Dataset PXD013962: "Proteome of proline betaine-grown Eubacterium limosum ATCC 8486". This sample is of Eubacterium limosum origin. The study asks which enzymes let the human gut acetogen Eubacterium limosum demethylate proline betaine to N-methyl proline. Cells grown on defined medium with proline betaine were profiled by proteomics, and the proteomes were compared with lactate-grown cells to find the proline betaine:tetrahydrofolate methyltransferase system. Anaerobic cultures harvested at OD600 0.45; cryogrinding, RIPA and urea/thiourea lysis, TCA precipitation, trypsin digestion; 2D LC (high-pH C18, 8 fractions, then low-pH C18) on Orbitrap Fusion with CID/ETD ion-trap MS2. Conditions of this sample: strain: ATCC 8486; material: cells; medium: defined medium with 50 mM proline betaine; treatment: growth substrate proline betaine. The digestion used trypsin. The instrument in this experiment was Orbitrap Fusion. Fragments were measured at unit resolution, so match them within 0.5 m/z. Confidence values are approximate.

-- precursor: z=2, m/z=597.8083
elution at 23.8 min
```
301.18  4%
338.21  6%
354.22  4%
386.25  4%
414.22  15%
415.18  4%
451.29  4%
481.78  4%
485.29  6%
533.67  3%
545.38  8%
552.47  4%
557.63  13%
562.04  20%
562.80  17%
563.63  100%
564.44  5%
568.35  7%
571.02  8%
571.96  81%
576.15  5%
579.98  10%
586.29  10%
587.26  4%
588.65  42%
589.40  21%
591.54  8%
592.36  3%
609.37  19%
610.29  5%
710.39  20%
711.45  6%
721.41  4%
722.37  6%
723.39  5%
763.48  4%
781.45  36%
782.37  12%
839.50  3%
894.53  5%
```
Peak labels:
y2 338.21
y3 451.29
y4 552.47
y5 609.37
y6 710.39
y7 781.45
y8 894.53
b4 301.18
b5 414.22
b6 485.29
b7 586.29
y7-H2O 763.48
b7-H2O 568.35
b10-H2O 839.50
a5 386.25
p-H2O 2+ 588.65
b5 isotope 415.18
b7 isotope 587.26
y5 isotope 610.29
y6 isotope 711.45
y7 isotope 782.37
ID: GAGDIATGTIYR (very high, 99%)
Bond coverage: 7 of 11; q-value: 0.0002; Precursor neutral mass: 1193.602 Da; Stretches of unproven order: G1-D4, Y11-R12